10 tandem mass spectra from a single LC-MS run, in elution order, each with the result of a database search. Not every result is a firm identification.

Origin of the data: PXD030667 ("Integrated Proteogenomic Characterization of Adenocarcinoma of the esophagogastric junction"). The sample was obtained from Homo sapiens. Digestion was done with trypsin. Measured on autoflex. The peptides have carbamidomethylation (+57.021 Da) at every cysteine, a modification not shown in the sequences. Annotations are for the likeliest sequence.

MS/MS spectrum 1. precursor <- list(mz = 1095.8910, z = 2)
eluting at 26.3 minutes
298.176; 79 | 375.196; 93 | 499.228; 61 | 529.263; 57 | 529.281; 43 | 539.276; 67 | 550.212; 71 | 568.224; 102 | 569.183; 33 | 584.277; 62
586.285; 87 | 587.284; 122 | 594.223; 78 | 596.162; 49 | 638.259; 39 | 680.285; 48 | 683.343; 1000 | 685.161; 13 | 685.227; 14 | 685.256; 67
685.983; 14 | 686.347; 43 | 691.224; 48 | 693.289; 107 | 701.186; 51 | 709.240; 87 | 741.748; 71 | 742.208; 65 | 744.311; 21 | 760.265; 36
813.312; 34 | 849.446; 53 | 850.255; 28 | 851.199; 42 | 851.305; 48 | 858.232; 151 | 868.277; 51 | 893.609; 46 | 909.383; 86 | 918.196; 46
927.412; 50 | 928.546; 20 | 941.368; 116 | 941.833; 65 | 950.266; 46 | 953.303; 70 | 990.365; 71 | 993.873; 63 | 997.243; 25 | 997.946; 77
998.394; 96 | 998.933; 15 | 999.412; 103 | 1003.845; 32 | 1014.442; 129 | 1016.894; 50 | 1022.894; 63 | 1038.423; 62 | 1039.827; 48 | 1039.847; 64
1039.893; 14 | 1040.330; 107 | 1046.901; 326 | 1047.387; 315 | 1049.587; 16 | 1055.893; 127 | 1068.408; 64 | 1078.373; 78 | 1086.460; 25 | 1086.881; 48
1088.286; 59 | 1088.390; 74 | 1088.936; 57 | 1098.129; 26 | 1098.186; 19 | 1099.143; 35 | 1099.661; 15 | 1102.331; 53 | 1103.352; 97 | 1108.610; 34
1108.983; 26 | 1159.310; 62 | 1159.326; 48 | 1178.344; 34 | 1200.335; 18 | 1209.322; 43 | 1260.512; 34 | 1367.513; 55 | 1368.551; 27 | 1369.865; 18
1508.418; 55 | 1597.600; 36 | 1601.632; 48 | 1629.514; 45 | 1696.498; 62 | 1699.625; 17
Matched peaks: 375.196 = y(3), 529.281 = y(5), 586.285 = y(6), 683.343 = y(7), 927.412 = y(9), 1014.442 = y(10), 1367.513 = y(13), 594.223 = b(5), 709.240 = b(6), 1508.418 = b(13), 941.833 = y(18)-H3PO4++, 990.365 = y(19)-H3PO4++, 691.224 = b(6)-H2O, 1088.286 = b(9)-H2O, 1159.326 = b(10)-H2O, 1046.901 = p-H3PO4++, 1086.881 = p-H2O++
Best candidate: LPS(ph)DTDDS(ph)DASEDPGPGAER (low, 60%); alternatively LPSDT(ph)DDS(ph)DASEDPGPGAER (very low, 35%)
The fragments leave the site open.

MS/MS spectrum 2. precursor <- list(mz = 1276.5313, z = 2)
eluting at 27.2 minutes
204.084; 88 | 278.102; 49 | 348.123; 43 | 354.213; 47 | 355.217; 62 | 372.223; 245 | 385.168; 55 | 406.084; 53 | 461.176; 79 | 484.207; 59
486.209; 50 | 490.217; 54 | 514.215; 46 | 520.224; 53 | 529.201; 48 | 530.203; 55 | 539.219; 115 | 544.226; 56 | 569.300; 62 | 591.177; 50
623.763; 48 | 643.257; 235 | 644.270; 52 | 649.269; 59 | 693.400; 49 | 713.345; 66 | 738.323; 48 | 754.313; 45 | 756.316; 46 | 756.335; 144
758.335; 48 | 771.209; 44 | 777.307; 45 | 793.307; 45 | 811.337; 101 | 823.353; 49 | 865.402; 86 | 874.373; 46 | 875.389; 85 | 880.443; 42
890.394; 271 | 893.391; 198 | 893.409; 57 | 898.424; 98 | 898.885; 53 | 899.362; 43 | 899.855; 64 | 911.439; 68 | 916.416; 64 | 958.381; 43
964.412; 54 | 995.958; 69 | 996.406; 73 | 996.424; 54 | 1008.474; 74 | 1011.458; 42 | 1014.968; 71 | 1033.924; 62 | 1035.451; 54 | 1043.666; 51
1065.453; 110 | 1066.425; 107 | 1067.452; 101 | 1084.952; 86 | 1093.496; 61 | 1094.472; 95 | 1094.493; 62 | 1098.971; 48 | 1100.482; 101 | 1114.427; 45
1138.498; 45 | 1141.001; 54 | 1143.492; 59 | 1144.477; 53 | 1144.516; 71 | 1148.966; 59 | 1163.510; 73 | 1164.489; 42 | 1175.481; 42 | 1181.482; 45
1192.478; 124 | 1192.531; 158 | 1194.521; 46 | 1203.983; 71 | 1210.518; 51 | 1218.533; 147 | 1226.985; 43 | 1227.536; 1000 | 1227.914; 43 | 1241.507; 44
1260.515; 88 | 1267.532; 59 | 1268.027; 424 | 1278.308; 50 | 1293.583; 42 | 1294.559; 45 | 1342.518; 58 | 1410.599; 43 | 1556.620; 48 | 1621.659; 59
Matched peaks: 372.223 = y(3), 539.219 = y(4), 754.313 = y(6), 811.337 = y(7), 996.406 = y(9), 1143.492 = y(10), 1148.966 = y(20)++, 1192.478 = y(21)++, 385.168 = b(4), 514.215 = b(5), 643.257 = b(6), 756.335 = b(7), 893.409 = b(8), 1065.453 = b(10), 1294.559 = b(12), 1556.620 = b(14), 354.213 = y(3)-H2O, 569.300 = y(5)-H3PO4, 649.269 = y(5)-H2O, 713.345 = y(7)-H3PO4, 898.424 = y(9)-H3PO4, 1241.507 = y(11)-NH3, 1342.518 = y(12)-NH3, 793.307 = y(14)-NH3++, 1035.451 = y(19)-H3PO4++, 738.323 = b(7)-H2O, 875.389 = b(8)-H2O, 1175.481 = b(11)-H2O, 865.402 = a(8), 1227.536 = p-H3PO4++, 1267.532 = p-H2O++, 1268.027 = p-NH3++
Best candidate: APSEEELHGDQTDFGQGSQS(ph)PQK (high, 98%)

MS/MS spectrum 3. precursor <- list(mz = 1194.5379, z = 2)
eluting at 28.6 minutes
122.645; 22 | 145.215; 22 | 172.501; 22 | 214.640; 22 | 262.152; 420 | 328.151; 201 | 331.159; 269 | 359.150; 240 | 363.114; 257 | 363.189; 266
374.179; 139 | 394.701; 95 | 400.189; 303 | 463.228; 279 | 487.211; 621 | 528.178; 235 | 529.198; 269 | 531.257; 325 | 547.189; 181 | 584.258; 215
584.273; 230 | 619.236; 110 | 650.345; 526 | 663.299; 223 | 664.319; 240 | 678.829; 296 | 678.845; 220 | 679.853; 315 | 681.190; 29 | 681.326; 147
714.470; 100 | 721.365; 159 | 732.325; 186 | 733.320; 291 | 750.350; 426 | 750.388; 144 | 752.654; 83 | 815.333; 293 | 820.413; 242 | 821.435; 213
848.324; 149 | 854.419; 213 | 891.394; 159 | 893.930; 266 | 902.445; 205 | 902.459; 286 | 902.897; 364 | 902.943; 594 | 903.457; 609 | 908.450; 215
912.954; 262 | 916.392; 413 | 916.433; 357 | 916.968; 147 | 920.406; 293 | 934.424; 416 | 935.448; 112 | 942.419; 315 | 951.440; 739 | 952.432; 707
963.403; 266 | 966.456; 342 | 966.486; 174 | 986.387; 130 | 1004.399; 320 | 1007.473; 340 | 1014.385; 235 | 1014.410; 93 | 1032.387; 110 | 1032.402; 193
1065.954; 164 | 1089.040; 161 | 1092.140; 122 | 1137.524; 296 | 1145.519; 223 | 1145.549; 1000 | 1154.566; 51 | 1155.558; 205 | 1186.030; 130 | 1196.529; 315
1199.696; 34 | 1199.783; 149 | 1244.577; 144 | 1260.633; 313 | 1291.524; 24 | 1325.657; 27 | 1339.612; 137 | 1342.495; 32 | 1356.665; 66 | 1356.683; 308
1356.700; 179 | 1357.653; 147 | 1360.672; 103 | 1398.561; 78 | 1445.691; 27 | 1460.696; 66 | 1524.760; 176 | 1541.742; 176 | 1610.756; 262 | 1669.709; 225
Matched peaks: 262.152 = y(2), 650.345 = y(6), 1356.683 = y(13), 678.845 = y(13)++, 902.897 = y(17)++, 951.440 = y(18)++, 359.150 = b(3), 487.211 = b(4), 584.273 = b(5), 681.326 = b(6), 848.324 = b(7), 1032.402 = b(9), 902.445 = y(18)-H3PO4++, 942.419 = y(18)-H2O++, 966.486 = y(19)-H3PO4++, 663.299 = b(6)-H2O, 750.350 = b(7)-H3PO4, 934.424 = b(9)-H3PO4, 1014.385 = b(9)-H2O, 331.159 = a(3), 1145.549 = p-H3PO4++, 1186.030 = p-NH3++
Best candidate: DKDQPPS(ph)PSPPPQSEALSSTSR (medium, 80%); alternatively DKDQPPSPS(ph)PPPQSEALSSTSR (very low, 5%)
The fragments leave the site open.

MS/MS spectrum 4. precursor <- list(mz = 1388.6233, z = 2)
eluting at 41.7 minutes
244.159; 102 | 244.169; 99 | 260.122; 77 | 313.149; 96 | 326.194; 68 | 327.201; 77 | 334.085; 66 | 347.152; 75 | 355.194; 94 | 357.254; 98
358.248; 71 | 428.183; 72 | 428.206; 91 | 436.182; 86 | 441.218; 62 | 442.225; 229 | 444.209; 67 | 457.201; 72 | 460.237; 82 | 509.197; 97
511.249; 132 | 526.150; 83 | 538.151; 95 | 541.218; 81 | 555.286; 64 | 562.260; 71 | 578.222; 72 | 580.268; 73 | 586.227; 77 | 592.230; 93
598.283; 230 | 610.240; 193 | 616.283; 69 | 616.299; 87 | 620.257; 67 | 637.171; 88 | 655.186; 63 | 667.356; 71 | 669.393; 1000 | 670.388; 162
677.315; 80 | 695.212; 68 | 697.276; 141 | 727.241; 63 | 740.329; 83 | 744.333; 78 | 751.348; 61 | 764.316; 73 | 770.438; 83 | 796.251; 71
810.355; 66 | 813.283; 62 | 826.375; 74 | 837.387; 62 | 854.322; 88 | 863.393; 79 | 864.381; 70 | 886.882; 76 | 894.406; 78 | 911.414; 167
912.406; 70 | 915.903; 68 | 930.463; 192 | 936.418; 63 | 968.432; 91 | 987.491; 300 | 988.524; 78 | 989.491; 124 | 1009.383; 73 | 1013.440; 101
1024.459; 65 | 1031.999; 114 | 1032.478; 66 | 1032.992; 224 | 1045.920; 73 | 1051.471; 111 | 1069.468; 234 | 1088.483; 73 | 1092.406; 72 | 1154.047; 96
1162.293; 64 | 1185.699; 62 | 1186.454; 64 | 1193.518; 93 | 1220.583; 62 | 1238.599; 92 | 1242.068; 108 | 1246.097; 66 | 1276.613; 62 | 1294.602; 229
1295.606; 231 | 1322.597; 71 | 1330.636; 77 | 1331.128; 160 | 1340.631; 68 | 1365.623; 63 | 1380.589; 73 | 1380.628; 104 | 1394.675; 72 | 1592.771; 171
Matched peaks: 244.169 = y(2), 357.254 = y(3), 669.393 = y(6), 770.438 = y(7), 930.463 = y(8), 987.491 = y(9), 1294.602 = y(12), 1031.999 = y(20)++, 260.122 = b(3), 460.237 = b(5), 1220.583 = y(11)-NH3, 1276.613 = y(12)-H2O, 1193.518 = y(23)-H2O++, 355.194 = b(4)-H2O, 442.225 = b(5)-H2O, 616.299 = b(7)-H3PO4, 1009.383 = b(10)-H2O, 313.149 = int PQS, 1295.606 = y(12) M+1
Best candidate: TASISSS(ph)PSEGTPTVGSYGCTPQSLPK (low, 60%); alternatively TASISS(ph)SPSEGTPTVGSYGCTPQSLPK (very low, 10%); alternatively TASISSSPSEGT(ph)PTVGSYGCTPQSLPK (very low, 10%)
The fragments leave the site open.

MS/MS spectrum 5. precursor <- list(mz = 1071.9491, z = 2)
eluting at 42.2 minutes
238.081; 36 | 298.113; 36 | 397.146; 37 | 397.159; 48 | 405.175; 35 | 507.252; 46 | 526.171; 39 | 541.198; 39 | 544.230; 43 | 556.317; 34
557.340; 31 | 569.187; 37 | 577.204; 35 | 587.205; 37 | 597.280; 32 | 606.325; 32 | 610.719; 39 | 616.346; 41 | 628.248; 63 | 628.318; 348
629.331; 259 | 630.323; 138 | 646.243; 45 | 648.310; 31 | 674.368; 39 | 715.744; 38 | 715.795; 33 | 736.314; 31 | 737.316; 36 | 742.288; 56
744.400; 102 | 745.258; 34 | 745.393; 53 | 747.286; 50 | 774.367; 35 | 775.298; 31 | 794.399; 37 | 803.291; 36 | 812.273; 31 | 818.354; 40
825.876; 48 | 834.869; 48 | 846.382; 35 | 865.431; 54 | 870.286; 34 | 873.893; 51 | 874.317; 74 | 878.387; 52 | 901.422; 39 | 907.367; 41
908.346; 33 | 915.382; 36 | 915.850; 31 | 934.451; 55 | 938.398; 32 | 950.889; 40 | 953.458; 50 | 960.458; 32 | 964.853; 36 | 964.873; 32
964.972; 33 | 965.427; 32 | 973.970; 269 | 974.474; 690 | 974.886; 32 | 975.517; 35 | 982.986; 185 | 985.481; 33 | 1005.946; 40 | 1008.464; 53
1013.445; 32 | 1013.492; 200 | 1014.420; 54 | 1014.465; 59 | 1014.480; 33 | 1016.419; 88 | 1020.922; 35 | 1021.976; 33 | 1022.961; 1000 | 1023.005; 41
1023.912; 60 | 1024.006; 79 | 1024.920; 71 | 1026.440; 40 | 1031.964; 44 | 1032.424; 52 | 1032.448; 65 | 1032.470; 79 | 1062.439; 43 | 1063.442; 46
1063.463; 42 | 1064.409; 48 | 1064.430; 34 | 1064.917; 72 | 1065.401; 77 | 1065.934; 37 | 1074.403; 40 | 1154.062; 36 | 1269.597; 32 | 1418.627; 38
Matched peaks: 616.346 = y(5), 744.400 = y(7), 1013.492 = y(10), 507.252 = y(10)++, 628.318 = b(5), 901.422 = y(17)-H3PO4++, 794.399 = b(7)-H3PO4, 865.431 = b(8)-H3PO4, 1032.424 = b(9)-H3PO4, 1022.961 = p-H3PO4++, 1063.442 = p-NH3++
Best candidate: GWLRDPS(ph)AS(ph)PGDAGEQAIR (fairly high, 90%)

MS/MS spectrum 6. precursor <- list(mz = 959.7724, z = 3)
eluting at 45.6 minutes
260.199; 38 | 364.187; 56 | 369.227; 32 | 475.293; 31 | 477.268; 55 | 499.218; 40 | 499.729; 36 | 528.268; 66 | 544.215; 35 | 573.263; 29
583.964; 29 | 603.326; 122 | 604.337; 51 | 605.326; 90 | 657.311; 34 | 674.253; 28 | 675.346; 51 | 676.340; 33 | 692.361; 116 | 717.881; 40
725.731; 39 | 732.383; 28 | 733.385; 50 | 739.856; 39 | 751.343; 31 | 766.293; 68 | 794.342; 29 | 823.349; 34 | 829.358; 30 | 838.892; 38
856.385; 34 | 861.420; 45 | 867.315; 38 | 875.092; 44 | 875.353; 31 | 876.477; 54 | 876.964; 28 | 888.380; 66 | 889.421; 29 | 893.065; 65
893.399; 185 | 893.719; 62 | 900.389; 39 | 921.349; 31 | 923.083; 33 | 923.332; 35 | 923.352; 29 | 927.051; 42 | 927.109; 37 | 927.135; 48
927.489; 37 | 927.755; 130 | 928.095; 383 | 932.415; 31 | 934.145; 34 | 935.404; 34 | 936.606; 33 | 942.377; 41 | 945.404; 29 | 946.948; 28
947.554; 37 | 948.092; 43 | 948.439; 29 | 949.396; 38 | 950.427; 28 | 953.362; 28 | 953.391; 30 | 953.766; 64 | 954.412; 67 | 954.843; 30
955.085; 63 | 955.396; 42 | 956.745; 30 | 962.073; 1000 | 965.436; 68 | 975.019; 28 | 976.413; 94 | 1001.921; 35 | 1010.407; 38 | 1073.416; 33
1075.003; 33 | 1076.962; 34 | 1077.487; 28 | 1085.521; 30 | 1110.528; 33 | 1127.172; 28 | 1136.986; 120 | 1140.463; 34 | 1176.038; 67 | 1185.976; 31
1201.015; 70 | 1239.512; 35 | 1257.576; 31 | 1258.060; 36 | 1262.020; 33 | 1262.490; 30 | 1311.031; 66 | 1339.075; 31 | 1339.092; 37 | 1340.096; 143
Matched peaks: 733.385 = y(7), 900.389 = y(8), 499.218 = y(9)++, 1136.986 = y(21)++, 1201.015 = y(22)++, 1257.576 = y(23)++, 1339.092 = y(24)++, 893.065 = y(24)+++, 364.187 = b(3), 477.268 = b(4), 605.326 = b(5), 692.361 = b(6), 876.477 = b(8), 949.396 = y(17)-NH3++, 675.346 = b(6)-NH3, 932.415 = b(17)-NH3++, 927.109 = p-H3PO4+++, 953.766 = p-H2O+++, 893.399 = y(24)+++ M+1
Best candidate: TVYLQSALSSSTS(ph)AEKFPS(ph)PHPSPAK (very low, 20%); alternatively TVYLQSALSS(ph)STSAEKFPS(ph)PHPSPAK (very low, 15%); alternatively TVYLQSALSSS(ph)TSAEKFPS(ph)PHPSPAK (very low, 15%); alternatively TVYLQSALS(ph)SSTSAEKFPS(ph)PHPSPAK (very low, 15%)
The fragments leave the site open.

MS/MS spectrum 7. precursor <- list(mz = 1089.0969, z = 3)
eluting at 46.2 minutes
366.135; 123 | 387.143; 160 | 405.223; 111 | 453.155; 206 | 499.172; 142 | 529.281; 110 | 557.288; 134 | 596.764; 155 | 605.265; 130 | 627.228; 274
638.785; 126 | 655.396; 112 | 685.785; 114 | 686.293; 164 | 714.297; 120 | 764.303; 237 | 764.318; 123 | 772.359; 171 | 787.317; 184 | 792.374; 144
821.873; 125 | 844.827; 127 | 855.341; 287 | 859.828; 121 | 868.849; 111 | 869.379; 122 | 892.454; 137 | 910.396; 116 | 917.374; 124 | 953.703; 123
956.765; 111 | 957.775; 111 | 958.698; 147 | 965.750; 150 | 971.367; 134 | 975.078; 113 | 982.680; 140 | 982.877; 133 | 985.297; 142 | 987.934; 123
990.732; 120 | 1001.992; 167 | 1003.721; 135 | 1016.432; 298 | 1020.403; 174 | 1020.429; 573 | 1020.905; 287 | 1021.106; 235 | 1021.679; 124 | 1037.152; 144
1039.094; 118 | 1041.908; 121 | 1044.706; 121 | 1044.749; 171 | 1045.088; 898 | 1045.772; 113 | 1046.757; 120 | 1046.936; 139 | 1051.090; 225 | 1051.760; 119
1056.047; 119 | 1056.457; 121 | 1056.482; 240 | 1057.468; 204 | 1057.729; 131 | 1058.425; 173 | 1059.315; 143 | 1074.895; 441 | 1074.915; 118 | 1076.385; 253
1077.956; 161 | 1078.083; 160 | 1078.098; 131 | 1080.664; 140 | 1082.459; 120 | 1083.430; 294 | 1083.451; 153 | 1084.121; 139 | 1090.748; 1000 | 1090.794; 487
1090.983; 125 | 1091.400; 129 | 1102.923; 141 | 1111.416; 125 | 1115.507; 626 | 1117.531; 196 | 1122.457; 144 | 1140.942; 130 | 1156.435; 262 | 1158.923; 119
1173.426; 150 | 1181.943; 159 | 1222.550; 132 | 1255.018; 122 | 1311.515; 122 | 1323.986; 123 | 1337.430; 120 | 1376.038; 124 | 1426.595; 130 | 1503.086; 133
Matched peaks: 685.785 = y(12)++, 714.297 = y(13)++, 982.877 = y(18)++, 1046.936 = y(19)++, 1311.515 = y(24)++, 855.341 = b(15)++, 869.379 = y(8)-NH3, 1102.923 = y(20)-NH3++, 1090.983 = y(21)-H3PO4++, 499.172 = b(4)-NH3, 627.228 = b(5)-NH3, 1156.435 = b(10)-NH3, 1181.943 = b(21)-NH3++, 1056.457 = p-H3PO4+++, 1083.430 = p-NH3+++, 686.293 = y(12)++ M+1
Best candidate: QEEEQDLDGEKGPS(ph)SEGPEEEDGEGFSFK (low, 50%); alternatively QEEEQDLDGEKGPSS(ph)EGPEEEDGEGFSFK (very low, 35%)
The fragments leave the site open.

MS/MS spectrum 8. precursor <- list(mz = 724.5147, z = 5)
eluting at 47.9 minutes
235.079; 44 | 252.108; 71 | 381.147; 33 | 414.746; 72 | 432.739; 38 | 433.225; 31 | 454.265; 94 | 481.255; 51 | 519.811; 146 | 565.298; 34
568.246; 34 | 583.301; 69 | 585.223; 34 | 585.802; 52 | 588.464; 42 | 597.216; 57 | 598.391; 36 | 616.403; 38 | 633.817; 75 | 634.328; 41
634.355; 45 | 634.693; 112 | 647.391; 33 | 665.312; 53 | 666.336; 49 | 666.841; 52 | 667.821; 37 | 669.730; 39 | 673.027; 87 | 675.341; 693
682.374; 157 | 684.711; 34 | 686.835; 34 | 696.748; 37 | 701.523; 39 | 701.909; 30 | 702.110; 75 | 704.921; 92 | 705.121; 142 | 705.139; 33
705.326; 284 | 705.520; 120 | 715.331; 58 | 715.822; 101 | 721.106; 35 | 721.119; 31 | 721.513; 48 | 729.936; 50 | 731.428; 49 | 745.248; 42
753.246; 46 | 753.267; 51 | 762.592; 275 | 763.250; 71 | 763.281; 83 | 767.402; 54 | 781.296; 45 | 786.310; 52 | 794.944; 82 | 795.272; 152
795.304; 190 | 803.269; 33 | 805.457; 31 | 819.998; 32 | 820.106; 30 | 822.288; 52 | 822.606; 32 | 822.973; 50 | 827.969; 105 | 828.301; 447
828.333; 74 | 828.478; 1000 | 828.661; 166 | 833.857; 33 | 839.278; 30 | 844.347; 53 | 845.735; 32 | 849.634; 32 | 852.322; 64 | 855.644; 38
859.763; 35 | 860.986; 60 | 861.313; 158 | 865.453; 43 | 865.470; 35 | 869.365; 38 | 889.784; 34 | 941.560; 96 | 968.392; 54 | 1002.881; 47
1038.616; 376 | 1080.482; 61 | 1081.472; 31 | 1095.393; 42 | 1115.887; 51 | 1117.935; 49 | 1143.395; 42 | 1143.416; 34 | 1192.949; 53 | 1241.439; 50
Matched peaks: 616.403 = y(5), 731.428 = y(6), 828.478 = y(7), 414.746 = y(7)++, 941.560 = y(8), 1038.616 = y(9), 519.811 = y(9)++, 805.457 = y(14)++, 634.355 = y(17)+++, 252.108 = b(2), 381.147 = b(3), 597.216 = b(5), 1143.395 = b(11), 859.763 = b(16)++, 762.592 = b(21)+++, 794.944 = b(22)+++, 1241.439 = b(23)++, 827.969 = b(23)+++, 860.986 = b(24)+++, 598.391 = y(5)-H2O, 865.470 = y(15)-NH3++, 235.079 = b(2)-NH3, 753.267 = b(15)-H3PO4++, 839.278 = b(17)-H3PO4++, 704.921 = p-H3PO4^5, 721.119 = p-NH3^5, 454.265 = int LPDK, 682.374 = int PDKIEV, 705.121 = p-H3PO4^5 M+1, 705.326 = p-H3PO4^5 M+2, 705.520 = p-H3PO4^5 M+3, 795.272 = b(22)+++ M+1, 861.313 = b(24)+++ M+1
Best candidate: NHETDGGS(ph)AHGDDDDDGPHFEPVVPLPDKIEVK (medium, 75%); alternatively NHET(ph)DGGSAHGDDDDDGPHFEPVVPLPDKIEVK (very low, 25%)
The fragments leave the site open.

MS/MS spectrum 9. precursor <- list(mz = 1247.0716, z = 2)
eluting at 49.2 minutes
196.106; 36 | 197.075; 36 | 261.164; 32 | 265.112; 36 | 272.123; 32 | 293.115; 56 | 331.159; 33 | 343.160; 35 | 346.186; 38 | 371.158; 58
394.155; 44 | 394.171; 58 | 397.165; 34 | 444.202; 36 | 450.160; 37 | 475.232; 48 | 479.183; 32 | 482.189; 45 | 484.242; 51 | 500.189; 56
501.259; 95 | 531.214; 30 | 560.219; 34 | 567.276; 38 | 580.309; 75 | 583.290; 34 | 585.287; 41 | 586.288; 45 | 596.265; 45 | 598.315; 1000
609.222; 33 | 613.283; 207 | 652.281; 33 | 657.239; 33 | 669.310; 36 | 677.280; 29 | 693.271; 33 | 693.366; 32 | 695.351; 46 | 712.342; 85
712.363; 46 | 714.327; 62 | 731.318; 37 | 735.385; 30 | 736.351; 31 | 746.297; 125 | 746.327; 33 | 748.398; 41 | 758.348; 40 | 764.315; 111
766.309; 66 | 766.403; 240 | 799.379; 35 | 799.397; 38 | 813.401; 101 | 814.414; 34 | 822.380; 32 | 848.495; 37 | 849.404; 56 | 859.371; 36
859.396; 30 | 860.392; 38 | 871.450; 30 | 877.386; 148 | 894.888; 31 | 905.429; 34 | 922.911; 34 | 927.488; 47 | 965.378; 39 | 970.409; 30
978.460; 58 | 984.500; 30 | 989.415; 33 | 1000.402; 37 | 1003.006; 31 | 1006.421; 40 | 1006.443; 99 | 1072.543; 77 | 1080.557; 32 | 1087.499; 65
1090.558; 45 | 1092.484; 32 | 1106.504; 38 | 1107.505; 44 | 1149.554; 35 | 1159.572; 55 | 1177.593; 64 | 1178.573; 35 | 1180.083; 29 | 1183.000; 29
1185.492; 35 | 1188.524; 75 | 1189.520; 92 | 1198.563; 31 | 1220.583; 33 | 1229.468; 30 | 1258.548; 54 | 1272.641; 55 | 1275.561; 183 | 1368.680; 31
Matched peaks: 501.259 = y(4), 598.315 = y(5), 766.403 = y(7), 1188.524 = y(11), 1275.561 = y(12), 293.115 = b(2), 394.155 = b(3), 693.271 = b(6), 764.315 = b(7), 877.386 = b(8), 1006.443 = b(9), 484.242 = y(4)-NH3, 580.309 = y(5)-H2O, 748.398 = y(7)-H2O, 1090.558 = y(11)-H3PO4, 1177.593 = y(12)-H3PO4, 1258.548 = y(12)-NH3, 746.297 = b(7)-H2O, 859.371 = b(8)-H2O, 1087.499 = b(10)-H2O, 343.160 = int SPAS, 371.158 = int PSDA, 613.283 = int PSDAIE, 1189.520 = y(11) M+1
Best candidate: YETPSDAIEVISPASS(ph)PAPPQEK (fairly high, 85%); alternatively YETPSDAIEVISPAS(ph)SPAPPQEK (very low, 10%)
The fragments leave the site open.

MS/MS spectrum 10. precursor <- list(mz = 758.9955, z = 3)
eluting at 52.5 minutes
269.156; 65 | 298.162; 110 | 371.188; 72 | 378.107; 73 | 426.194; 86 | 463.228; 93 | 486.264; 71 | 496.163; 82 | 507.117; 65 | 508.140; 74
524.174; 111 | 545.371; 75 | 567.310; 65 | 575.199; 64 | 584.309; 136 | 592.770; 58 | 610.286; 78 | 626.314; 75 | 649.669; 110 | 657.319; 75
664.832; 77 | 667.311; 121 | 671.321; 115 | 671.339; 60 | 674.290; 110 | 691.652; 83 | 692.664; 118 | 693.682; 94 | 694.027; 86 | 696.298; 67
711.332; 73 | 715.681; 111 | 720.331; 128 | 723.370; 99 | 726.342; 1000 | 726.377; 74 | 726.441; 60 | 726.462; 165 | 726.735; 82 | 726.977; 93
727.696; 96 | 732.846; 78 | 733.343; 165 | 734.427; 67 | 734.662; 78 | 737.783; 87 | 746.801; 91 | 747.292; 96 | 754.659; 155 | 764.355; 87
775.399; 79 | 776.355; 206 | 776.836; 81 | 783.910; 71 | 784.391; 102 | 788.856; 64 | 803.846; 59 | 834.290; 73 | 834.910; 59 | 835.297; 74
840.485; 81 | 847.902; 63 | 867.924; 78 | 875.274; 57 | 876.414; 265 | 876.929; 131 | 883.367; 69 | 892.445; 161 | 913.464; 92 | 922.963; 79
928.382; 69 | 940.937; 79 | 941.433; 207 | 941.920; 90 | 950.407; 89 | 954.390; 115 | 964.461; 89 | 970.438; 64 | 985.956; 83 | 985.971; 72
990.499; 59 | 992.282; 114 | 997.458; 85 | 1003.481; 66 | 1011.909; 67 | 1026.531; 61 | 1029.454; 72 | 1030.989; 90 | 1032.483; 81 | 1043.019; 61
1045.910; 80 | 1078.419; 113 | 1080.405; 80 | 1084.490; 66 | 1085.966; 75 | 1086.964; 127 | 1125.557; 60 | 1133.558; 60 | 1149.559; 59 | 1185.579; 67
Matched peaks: 584.309 = y(6), 671.339 = y(7), 913.464 = y(9), 732.846 = y(13)++, 776.355 = y(14)++, 876.414 = y(16)++, 940.937 = y(17)++, 524.174 = b(4), 783.910 = y(15)-H3PO4++, 378.107 = b(3)-NH3, 426.194 = b(4)-H3PO4, 626.314 = b(6)-H3PO4, 737.783 = b(12)-NH3++, 950.407 = b(16)-H2O++, 726.342 = p-H3PO4+++, 486.264 = int RELS
Best candidate: NS(ph)LESISS(ph)IDRELSPEGPGK (low, 55%); alternatively NS(ph)LESIS(ph)SIDRELSPEGPGK (very low, 20%); alternatively NS(ph)LESISSIDRELS(ph)PEGPGK (very low, 15%)
The fragments leave the site open.